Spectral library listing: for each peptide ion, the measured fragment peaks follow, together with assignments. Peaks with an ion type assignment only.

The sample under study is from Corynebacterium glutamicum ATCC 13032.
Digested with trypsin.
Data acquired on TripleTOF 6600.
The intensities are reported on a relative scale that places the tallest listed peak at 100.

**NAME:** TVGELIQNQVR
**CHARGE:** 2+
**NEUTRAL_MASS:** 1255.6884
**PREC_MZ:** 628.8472
#peak_mz, RelativeIntensity, Ion
101.072, 18, imm. Q
158.094, 5, y1-17
173.129, 100, a2
175.120, 26, y1
183.110, 4, b2-18
187.073, 9, int(GE)
201.125, 12, b2
257.164, 6, y2-17
258.146, 11, b3
274.187, 5, y2
300.157, 15, int(GEL)
371.170, 7, int(QNQ)
413.241, 3, int(GELI)
470.239, 3, int(QNQV)
482.256, 6, b5-18
499.265, 8, y4-17
516.286, 13, y4
644.346, 30, y5
740.411, 3, y6-17
757.431, 34, y6
870.512, 34, y7
999.561, 5, y8
1039.563, 4, y9-17
1056.572, 65, y9
Reliability: 0.99